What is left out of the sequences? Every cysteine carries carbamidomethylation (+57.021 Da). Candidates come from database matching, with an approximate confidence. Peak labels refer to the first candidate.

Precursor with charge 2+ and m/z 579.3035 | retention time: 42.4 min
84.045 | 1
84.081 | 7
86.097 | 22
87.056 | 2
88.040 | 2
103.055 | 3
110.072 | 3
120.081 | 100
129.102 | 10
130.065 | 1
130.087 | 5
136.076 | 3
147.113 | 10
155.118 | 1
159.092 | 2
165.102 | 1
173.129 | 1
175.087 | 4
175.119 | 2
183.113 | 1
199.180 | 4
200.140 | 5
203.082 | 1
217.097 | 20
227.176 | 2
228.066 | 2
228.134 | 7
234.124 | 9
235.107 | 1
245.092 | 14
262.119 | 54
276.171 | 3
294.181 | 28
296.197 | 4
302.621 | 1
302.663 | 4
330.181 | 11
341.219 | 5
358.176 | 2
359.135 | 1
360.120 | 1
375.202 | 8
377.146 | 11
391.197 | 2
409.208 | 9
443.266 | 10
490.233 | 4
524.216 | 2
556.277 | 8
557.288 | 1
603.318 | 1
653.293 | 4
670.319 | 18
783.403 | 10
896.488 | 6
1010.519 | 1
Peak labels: y1 +K at 147.113; y2 +F at 294.181; y3 +D at 409.208; y4 +F at 556.277; y5 +N at 670.319; y6 +I at 783.403; y7 +L at 896.488; b2 +FN at 262.119; b3 +L at 375.202; y1-H2O at 129.102; y1-NH3 at 130.087; y2-H2O at 276.171; y3-H2O at 391.197; y5-NH3 at 653.293; b2-NH3 at 245.092; b3-NH3 at 358.176; a2 at 234.124; internal LI-CO at 199.180; internal NL-CO at 200.140; internal LI at 227.176; internal NL at 228.134; internal NLI at 341.219; internal NFD at 377.146; internal INFD at 490.233; internal NFDF at 524.216; immonium K-NH3 at 84.081; immonium L/I at 86.097; immonium N at 87.056; immonium D at 88.040; immonium F at 120.081
ID: FNLINFDFK (99%)
Error: +0.6 ppm; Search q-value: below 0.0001; Species: Echinococcus multilocularis; Observed mass: 1156.592 Da; Stretches of unproven order: F1-N2

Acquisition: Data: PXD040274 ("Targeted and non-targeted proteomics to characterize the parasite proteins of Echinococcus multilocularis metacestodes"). Sample organism: Echinococcus multilocularis. Experimental condition: material: metacestode vesicle tissue; method: nanoLC C18, Q Exactive, data-dependent label-free. Protease: trypsin. MS2 fragmentation method: HCD.